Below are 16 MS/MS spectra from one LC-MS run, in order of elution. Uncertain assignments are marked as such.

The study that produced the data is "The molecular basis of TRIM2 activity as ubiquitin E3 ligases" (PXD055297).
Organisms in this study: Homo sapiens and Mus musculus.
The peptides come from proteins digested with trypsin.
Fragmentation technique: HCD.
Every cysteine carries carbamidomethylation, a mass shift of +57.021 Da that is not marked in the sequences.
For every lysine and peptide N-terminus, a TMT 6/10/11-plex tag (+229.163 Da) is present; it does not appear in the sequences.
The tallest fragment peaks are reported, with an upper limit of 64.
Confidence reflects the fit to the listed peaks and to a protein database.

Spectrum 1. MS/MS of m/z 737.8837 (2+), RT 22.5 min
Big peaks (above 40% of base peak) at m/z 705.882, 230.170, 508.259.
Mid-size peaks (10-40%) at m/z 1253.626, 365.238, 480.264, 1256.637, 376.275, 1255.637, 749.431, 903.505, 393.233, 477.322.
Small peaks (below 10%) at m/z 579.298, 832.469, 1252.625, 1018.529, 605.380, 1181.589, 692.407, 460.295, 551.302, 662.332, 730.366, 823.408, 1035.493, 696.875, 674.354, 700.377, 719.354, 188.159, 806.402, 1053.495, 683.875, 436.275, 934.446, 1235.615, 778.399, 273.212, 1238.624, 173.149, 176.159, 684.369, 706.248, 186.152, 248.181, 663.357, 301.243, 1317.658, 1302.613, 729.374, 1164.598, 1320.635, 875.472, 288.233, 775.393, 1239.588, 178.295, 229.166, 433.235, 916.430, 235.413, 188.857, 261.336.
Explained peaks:
376.275 → y1 +K
477.322 → y2 +T
605.380 → y3 +Q
692.407 → y4 +S
749.431 → y5 +G
393.233 → b1 +Y
508.259 → b2 +D
579.298 → b3 +A
460.295 → y2-NH3
832.469 → y6-CH4SO
903.505 → y7-CH4SO
1018.529 → y8-CH4SO
662.332 → b4-CH4SO
719.354 → b5-CH4SO
934.446 → b7-CH4SO
1035.493 → b8-CH4SO
365.238 → a1
480.264 → a2
551.302 → a3
705.882 → parent-CH4SO^2
729.374 → parent-NH3^2
230.170 → whole tag
Putative IDs:
  YDAM[+15.9949]GSQTK [0.99]
Monoisotopic mass: 1473.7539 Da | Bonds covered: 8 of 8

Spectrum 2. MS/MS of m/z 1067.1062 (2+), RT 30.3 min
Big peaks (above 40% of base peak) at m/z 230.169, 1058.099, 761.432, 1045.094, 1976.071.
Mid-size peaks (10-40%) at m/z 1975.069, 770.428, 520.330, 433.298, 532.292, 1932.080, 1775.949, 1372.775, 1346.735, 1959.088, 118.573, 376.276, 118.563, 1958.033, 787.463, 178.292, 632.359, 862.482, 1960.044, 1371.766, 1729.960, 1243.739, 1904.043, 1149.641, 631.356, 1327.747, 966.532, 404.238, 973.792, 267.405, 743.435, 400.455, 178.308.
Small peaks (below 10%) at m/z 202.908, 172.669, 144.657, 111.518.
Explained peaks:
376.276 → y1 +K
433.298 → y2 +G
520.330 → y3 +S
761.432 → y6 +PGS
862.482 → y7 +T
1149.641 → y10 +STV
404.238 → b2 +SS
532.292 → b3 +Q
631.356 → b4 +V
787.463 → b5 +R
1371.766 → b11
743.435 → y6-H2O
1327.747 → y12-H2O
770.428 → b5-NH3
1058.099 → parent-NH3^2
230.169 → whole tag
632.359 → b4 iso1
1372.775 → b11 iso1
Putative IDs:
  SSQVRPVSTVTPGSSGK at M+1 [0.99]
Monoisotopic mass: 2131.2003 Da | Bonds covered: 10 of 16

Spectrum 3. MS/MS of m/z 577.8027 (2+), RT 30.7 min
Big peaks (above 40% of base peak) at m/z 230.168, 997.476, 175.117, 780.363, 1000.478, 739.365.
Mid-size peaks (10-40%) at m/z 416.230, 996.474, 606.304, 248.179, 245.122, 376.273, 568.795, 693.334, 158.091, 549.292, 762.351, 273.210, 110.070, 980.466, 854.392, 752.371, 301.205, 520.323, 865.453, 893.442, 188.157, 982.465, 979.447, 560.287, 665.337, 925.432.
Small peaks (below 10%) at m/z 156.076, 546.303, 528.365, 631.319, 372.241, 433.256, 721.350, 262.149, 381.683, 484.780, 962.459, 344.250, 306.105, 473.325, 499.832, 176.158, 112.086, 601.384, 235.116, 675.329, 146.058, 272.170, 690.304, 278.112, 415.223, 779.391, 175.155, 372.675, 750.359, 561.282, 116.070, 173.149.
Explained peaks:
175.117 → y1 +R
262.149 → y2 +S
549.292 → y5 +SSL
739.365 → y6 +W[+3.9949]
854.392 → y7 +D
301.205 → b1 +A
416.230 → b2 +D
606.304 → b3 +W[+3.9949]
693.334 → b4 +S
780.363 → b5 +S
893.442 → b6 +L
158.091 → y1-NH3
245.122 → y2-NH3
721.350 → y6-H2O
675.329 → b4-H2O
762.351 → b5-H2O
962.459 → b7-H2O
273.210 → a1
665.337 → a4
752.371 → a5
865.453 → a6
568.795 → parent-H2O^2
278.112 → int. W[+3.9949]S
306.105 → int. DW[+3.9949]
112.086 → imm. R-NH3
230.168 → whole tag
Putative IDs:
  ADW[+3.9949]SSLSR [0.90]
Monoisotopic mass: 1153.5930 Da | Bonds covered: 7 of 7

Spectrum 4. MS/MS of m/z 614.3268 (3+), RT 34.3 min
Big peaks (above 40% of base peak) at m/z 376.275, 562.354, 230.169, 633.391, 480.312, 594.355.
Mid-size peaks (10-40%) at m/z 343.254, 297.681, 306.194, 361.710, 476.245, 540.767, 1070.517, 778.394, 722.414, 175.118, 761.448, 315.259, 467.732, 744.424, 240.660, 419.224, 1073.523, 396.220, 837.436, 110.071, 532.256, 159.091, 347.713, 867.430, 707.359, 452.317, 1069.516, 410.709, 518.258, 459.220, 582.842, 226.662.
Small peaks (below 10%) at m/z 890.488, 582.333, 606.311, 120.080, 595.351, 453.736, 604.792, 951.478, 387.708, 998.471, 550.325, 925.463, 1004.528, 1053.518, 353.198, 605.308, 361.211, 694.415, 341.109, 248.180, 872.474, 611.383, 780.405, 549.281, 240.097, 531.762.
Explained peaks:
376.275 → y1 +K
562.354 → y2 +W
633.391 → y3 +A
761.448 → y4 +Q
890.488 → y5 +E
1004.528 → y6 +N
343.254 → b1 +I
480.312 → b2 +H
240.660 → b2^2
594.355 → b3 +N
297.681 → b3^2
722.414 → b4 +Q
361.710 → b4^2
837.436 → b5 +N[+0.9840]
419.224 → b5^2
951.478 → b6 +N
476.245 → b6^2
540.767 → b7^2 +E
604.792 → b8^2 +Q
744.424 → y4-NH3
872.474 → y5-H2O
353.198 → b4-NH3^2
410.709 → b5-NH3^2
467.732 → b6-NH3^2
531.762 → b7-H2O^2
532.256 → b7-NH3^2
315.259 → a1
452.317 → a2
694.415 → a4
110.071 → imm. H
159.091 → imm. W
230.169 → whole tag
Putative IDs:
  IHNQN[+0.9840]NEQAWK [0.99]
Monoisotopic mass: 1839.9633 Da | Bonds covered: 10 of 10

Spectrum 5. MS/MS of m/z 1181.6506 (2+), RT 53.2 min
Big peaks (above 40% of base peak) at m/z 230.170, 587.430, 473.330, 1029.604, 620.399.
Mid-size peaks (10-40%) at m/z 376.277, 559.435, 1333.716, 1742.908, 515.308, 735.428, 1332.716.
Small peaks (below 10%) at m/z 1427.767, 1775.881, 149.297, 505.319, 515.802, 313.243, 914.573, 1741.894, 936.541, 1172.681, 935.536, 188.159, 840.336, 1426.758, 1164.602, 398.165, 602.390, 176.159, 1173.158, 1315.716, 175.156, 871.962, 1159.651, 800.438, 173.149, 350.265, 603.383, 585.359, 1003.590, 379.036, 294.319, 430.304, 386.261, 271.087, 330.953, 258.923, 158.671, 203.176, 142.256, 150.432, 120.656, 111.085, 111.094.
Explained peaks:
376.277 → y1 +K
473.330 → y2 +P
620.399 → y3 +F
735.428 → y4 +D
935.536 → y6 +TV
1164.602 → y8 +ND
1332.716 → y10 +PA
587.430 → b1 +K
914.573 → b4 +PTE
1029.604 → b5 +D
1426.758 → b9
1741.894 → b12 +TVD
602.390 → y3-H2O
559.435 → a1
398.165 → int. DPAN
230.170 → whole tag
936.541 → y6 iso1
1333.716 → y10 iso1
1427.767 → b9 iso1
1742.908 → b12 iso1
Putative IDs:
  KPTEDPANDTVDFPK at M+1 [0.99]
Monoisotopic mass: 2360.2832 Da | Bonds covered: 9 of 14

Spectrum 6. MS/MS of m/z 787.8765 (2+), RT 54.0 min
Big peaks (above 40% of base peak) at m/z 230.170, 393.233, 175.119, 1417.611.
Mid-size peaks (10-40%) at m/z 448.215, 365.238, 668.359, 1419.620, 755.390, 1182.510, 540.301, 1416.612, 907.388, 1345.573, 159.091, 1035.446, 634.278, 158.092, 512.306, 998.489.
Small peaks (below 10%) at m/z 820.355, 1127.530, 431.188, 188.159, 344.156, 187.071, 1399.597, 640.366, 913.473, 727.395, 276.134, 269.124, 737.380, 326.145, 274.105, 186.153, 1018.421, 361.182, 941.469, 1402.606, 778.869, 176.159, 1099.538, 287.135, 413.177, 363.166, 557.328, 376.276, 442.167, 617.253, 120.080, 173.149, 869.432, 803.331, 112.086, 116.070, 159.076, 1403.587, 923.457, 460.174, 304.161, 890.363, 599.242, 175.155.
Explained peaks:
175.119 → y1 +R
304.161 → y2 +E
361.182 → y3 +G
448.215 → y4 +S
634.278 → y6 +GE
820.355 → y7 +W
907.388 → y8 +S
1035.446 → y9 +Q
1182.510 → y10 +F
393.233 → b1 +Y
540.301 → b2 +F
668.359 → b3 +Q
755.390 → b4 +S
941.469 → b5 +W
998.489 → b6 +G
1127.530 → b7 +E
158.092 → y1-NH3
287.135 → y2-NH3
344.156 → y3-NH3
431.188 → y4-NH3
617.253 → y6-NH3
803.331 → y7-NH3
890.363 → y8-NH3
1018.421 → y9-NH3
737.380 → b4-H2O
923.457 → b5-H2O
365.238 → a1
512.306 → a2
640.366 → a3
727.395 → a4
913.473 → a5
1099.538 → a7
778.869 → parent-H2O^2
159.076 → int. GE-CO
187.071 → int. GE
274.105 → int. GES
276.134 → int. FQ
363.166 → int. FQS
112.086 → imm. R-NH3
120.080 → imm. F
159.091 → imm. W
230.170 → whole tag
Putative IDs:
  YFQSWGESGER [0.99]
Monoisotopic mass: 1573.7364 Da | Bonds covered: 10 of 10

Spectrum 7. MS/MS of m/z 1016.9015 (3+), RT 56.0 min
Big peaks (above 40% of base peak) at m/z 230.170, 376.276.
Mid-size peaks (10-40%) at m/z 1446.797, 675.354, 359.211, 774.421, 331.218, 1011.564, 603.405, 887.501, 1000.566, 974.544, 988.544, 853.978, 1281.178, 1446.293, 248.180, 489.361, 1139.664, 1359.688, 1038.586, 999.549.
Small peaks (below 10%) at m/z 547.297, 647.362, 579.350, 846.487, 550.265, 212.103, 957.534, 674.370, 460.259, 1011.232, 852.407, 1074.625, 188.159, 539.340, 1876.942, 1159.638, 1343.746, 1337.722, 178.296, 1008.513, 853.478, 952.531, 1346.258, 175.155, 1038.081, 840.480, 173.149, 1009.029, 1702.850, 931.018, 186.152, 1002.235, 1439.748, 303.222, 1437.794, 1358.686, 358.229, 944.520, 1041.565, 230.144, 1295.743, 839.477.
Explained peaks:
376.276 → y1 +K
489.361 → y2 +L
603.405 → y3 +N
846.487 → y5 +NE
974.544 → y6 +Q
359.211 → b1 +E
460.259 → b2 +T
547.297 → b3 +S
675.354 → b4 +Q
774.421 → b5 +V
887.501 → b6 +I
853.478 → b14^2
952.531 → b16^2 +PT
957.534 → y6-NH3
1439.748 → y11-NH3
1139.664 → b8-NH3
647.362 → b10-NH3^2
331.218 → a1
550.265 → int. PGPSPN
230.170 → whole tag
853.978 → b14^2 iso1
Putative IDs:
  ETSQVILRPGPSPNPTAVQNENLK at M+1 [0.80]

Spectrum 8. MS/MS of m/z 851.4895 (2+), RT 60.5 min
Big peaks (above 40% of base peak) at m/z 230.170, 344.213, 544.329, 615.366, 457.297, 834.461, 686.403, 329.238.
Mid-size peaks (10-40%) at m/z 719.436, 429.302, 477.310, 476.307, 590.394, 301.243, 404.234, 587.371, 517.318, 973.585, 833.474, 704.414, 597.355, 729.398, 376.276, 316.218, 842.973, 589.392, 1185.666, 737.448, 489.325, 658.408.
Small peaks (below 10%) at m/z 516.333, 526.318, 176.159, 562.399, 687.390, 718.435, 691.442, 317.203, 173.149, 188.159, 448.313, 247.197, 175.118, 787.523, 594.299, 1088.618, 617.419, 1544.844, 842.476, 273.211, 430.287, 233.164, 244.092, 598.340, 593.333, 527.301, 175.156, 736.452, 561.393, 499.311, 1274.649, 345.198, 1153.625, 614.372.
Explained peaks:
376.276 → y1 +K
617.419 → y3 +QL
787.523 → y5 +GL
973.585 → y7 +GE
1088.618 → y8 +N[+0.9840]
1185.666 → y9 +P
593.333 → y9^2
317.203 → b1 +S
404.234 → b2 +S
517.318 → b3 +L
614.372 → b4 +P
729.398 → b5 +N[+0.9840]
499.311 → b3-H2O
489.325 → a3
842.973 → parent-NH3^2
230.170 → whole tag
Putative IDs:
  SSLPN[+0.9840]GEGLQLK [0.75]

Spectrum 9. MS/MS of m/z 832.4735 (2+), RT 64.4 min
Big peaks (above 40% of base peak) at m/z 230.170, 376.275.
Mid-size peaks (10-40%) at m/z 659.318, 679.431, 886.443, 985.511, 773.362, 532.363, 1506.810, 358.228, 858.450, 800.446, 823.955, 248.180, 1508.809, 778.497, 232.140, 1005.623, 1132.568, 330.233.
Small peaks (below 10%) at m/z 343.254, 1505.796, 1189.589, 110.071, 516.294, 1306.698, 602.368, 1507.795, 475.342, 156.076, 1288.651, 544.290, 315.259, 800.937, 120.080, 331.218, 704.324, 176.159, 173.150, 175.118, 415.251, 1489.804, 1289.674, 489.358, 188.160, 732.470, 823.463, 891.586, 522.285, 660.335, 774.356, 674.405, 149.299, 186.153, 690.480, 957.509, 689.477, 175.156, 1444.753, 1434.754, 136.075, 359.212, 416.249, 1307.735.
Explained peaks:
376.275 → y1 +K
475.342 → y2 +V
532.363 → y3 +G
679.431 → y4 +F
778.497 → y5 +V
891.586 → y6 +L
1005.623 → y7 +N
1306.698 → y10 +GED
358.228 → b1 +Q
415.251 → b2 +G
544.290 → b3 +E
659.318 → b4 +D
773.362 → b5 +N
886.443 → b6 +L
985.511 → b7 +V
1132.568 → b8 +F
1189.589 → b9 +G
1288.651 → b10 +V
1289.674 → y10-NH3
330.233 → a1
516.294 → a3
858.450 → a6
823.463 → parent-H2O^2
823.955 → parent-NH3^2
120.080 → imm. F
230.170 → whole tag
Putative IDs:
  QGEDNLVFGVK [0.99]
Monoisotopic mass: 1662.9347 Da | Bonds covered: 10 of 10

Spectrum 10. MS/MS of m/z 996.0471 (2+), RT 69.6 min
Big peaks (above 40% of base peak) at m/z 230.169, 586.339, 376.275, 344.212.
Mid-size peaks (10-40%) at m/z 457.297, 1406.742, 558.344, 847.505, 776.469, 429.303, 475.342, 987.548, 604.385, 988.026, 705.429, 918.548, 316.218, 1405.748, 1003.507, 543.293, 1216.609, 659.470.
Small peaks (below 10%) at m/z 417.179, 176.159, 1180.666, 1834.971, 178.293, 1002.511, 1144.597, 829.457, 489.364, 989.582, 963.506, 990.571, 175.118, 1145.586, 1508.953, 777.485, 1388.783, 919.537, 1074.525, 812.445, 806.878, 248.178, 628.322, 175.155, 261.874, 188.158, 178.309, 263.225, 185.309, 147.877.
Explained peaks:
376.275 → y1 +K
475.342 → y2 +V
604.385 → y3 +E
705.429 → y4 +T
776.469 → y5 +A
847.505 → y6 +A
918.548 → y7 +A
989.582 → y8 +A
1405.748 → y11 +PEW[+3.9949]
344.212 → b1 +N
457.297 → b2 +L
586.339 → b3 +E
1002.511 → b6 +PEW[+3.9949]
316.218 → a1
429.303 → a2
558.344 → a3
417.179 → int. PEW[+3.9949]
230.169 → whole tag
Putative IDs:
  NLEPEW[+3.9949]AAAATEVK [0.90]
Monoisotopic mass: 1990.0777 Da | Bonds covered: 11 of 13

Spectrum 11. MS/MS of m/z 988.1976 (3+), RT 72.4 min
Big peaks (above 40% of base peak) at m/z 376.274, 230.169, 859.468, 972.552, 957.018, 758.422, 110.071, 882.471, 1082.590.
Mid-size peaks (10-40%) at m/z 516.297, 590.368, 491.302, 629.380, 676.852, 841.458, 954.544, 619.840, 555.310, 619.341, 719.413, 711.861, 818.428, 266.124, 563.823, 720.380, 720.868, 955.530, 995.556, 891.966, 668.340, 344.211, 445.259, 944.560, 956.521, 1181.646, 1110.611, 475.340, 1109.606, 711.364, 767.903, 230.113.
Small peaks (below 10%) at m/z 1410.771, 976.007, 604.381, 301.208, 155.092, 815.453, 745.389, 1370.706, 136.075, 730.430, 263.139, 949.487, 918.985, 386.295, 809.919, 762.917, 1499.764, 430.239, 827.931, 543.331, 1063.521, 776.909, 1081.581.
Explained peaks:
376.274 → y1 +K
491.302 → y2 +D
590.368 → y3 +V
719.413 → y4 +E
882.471 → y5 +Y
995.556 → y6 +I
1082.590 → y7 +S
1181.646 → y8 +V
1410.771 → y10 +TQ
344.211 → b1 +N
445.259 → b2 +T
516.297 → b3 +A
629.380 → b4 +L
758.422 → b5 +E
859.468 → b6 +T
972.552 → b7 +L
1109.606 → b8 +H
555.310 → b8^2
619.341 → b9^2 +Q
676.852 → b10^2 +N[+0.9840]
776.909 → b12^2 +SI
841.458 → b6-H2O
954.544 → b7-H2O
955.530 → b7-NH3
668.340 → b10-NH3^2
711.364 → b11-H2O^2
711.861 → b11-NH3^2
767.903 → b12-H2O^2
818.428 → b13-H2O^2
976.007 → b16-NH3^2
730.430 → a5
944.560 → a7
230.113 → int. TQ
266.124 → int. HQ
110.071 → imm. H
136.075 → imm. Y
230.169 → whole tag
619.840 → b9^2 iso1
1110.611 → b8 iso1
Putative IDs:
  NTALETLHQN[+0.9840]SITQVSIYEVDK [0.90]
  NTALETLHQ[+0.9840]NSITQVSIYEVDK [0.05]
The peaks do not settle the modification site.
Monoisotopic mass: 2961.5701 Da | Bonds covered: 19 of 21

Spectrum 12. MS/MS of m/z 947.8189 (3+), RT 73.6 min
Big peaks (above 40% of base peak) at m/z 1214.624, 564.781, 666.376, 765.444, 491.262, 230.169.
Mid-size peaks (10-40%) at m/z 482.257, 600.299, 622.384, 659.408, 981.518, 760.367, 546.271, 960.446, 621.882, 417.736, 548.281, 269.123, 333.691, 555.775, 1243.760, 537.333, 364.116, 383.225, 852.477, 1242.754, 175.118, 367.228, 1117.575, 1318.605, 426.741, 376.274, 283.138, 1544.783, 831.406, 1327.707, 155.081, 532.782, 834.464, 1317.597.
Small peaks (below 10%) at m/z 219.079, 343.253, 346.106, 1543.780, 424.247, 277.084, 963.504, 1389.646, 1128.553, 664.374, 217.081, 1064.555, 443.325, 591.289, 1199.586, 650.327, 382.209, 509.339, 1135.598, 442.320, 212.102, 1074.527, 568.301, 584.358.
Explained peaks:
175.118 → y1 +R
664.374 → y5
1117.575 → y10
1214.624 → y11 +P
1327.707 → y12 +L
1543.780 → y14 +SE
367.228 → b1 +H
424.247 → b2 +G
537.333 → b3 +L
666.376 → b4 +E
333.691 → b4^2
765.444 → b5 +V
383.225 → b5^2
852.477 → b6 +S
426.741 → b6^2
981.518 → b7 +E
491.262 → b7^2
1128.553 → b8 +M[+15.9949]
564.781 → b8^2
1199.586 → b9 +A
600.299 → b9^2
548.281 → y4-NH3
834.464 → b6-H2O
417.736 → b6-H2O^2
963.504 → b7-H2O
482.257 → b7-H2O^2
1064.555 → b8-CH4SO
555.775 → b8-H2O^2
1135.598 → b9-CH4SO
591.289 → b9-H2O^2
509.339 → a3
155.081 → int. PG
212.102 → int. NP
217.081 → int. SE
219.079 → int. M[+15.9949]A
269.123 → int. PGN
277.084 → int. EM[+15.9949]
283.138 → int. PNA
346.106 → int. SEM[+15.9949]-H2O
364.116 → int. SEM[+15.9949]
382.209 → int. LPGN
230.169 → whole tag
1544.783 → y14 iso1
Putative IDs:
  HGLEVSEM[+15.9949]AVSELPGNPNAVW[+3.9949]TVR [0.85]
Monoisotopic mass: 2840.4330 Da | Bonds covered: 15 of 23

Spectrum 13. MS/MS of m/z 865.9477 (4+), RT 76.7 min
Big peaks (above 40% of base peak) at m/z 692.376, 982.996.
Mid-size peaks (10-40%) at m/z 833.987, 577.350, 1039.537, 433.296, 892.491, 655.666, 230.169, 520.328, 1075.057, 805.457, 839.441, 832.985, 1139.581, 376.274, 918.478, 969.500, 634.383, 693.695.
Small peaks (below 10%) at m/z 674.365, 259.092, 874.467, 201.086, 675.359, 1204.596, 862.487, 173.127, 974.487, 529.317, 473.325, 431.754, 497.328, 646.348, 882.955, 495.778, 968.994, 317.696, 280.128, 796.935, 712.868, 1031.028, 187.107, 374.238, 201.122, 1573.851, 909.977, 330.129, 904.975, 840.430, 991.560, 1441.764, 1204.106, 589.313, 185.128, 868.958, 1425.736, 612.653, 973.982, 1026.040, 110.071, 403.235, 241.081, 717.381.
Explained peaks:
376.274 → y1 +K
433.296 → y2 +G
520.328 → y3 +S
577.350 → y4 +G
497.328 → b3 +PVA
634.383 → b4 +H
317.696 → b4^2
374.238 → b5^2 +I
862.487 → b6 +D
431.754 → b6^2
495.778 → b7^2 +Q
712.868 → b11^2
674.365 → y5-NH3
646.348 → b10-H2O^2
330.129 → int. AEE
110.071 → imm. H
230.169 → whole tag
Putative IDs:
  PVAHIDQFTADM[+15.9949]LGSAELAEEVSLNGSGK [0.90]
Monoisotopic mass: 3459.7597 Da | Bonds covered: 10 of 28

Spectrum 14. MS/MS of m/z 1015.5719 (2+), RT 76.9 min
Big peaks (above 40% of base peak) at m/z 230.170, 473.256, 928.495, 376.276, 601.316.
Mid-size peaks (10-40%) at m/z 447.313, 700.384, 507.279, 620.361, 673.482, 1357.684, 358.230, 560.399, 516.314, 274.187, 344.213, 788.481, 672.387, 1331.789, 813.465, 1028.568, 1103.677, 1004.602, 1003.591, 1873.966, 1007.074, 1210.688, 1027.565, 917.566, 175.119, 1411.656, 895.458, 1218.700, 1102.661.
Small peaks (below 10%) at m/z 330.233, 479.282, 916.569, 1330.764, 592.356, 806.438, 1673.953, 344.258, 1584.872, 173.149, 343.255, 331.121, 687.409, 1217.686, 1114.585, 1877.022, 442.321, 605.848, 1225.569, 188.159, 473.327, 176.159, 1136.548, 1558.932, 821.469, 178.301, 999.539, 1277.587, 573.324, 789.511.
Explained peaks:
376.276 → y1 +K
447.313 → y2 +A
560.399 → y3 +L
673.482 → y4 +I
916.569 → y7 +GAD
1003.591 → y8 +S
1102.661 → y9 +V
1217.686 → y10 +D
1330.764 → y11 +L
358.230 → b1 +Q
473.256 → b2 +D
601.316 → b3 +Q
700.384 → b4 +V
813.465 → b5 +L
928.495 → b6 +D
1027.565 → b7 +V
1114.585 → b8 +S
1357.684 → b11 +GAD
330.233 → a1
573.324 → a3
672.387 → a4
1007.074 → parent-NH3^2
230.170 → whole tag
1004.602 → y8 iso1
1028.568 → b7 iso1
1218.700 → y10 iso1
Putative IDs:
  QDQVLDVSGADILAK [0.90]
Monoisotopic mass: 2029.1461 Da | Bonds covered: 12 of 14

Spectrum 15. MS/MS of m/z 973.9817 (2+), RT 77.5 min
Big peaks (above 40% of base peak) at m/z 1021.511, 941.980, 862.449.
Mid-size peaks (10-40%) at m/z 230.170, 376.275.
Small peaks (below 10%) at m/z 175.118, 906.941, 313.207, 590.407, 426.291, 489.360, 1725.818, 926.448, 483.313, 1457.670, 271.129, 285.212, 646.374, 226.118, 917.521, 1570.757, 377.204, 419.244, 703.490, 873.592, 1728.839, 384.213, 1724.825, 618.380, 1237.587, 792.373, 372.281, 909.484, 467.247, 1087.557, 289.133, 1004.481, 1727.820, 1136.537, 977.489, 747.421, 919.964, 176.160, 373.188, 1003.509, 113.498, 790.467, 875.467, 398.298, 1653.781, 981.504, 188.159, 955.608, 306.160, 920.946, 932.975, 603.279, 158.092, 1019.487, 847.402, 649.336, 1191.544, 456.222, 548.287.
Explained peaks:
175.118 → y1 +R
306.160 → y2 +M
419.244 → y3 +L
548.287 → y4 +E
649.336 → y5 +T
1021.511 → y8 +PQF
1136.537 → y9 +D
1237.587 → y10 +T
1457.670 → y12 +GY
1570.757 → y13 +L
377.204 → b1 +M[+15.9949]
926.448 → b6
158.092 → y1-NH3
289.133 → y2-NH3
1003.509 → y8-H2O
1004.481 → y8-NH3
426.291 → b2-CH4SO
483.313 → b3-CH4SO
646.374 → b4-CH4SO
747.421 → b5-CH4SO
862.449 → b6-CH4SO
1087.557 → b8-CH4SO
941.980 → parent-CH4SO^2
373.188 → int. PQF
603.279 → int. PQFTE
230.170 → whole tag
Putative IDs:
  M[+15.9949]LGYTDPQFTELMR [0.99]
Monoisotopic mass: 1945.9481 Da | Bonds covered: 10 of 13

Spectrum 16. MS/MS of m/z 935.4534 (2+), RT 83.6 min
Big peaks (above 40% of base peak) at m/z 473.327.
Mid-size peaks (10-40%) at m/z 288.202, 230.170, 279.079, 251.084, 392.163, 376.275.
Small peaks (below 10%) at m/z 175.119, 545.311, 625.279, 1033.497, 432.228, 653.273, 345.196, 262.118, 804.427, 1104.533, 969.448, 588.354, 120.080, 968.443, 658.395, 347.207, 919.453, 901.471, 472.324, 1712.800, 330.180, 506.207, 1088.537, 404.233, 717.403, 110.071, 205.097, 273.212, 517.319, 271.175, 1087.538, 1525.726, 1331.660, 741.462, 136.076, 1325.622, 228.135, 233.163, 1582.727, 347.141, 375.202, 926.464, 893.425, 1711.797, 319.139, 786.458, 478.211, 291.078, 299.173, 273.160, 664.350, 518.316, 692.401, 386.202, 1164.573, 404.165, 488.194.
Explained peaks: -
Putative IDs: no peptide assigned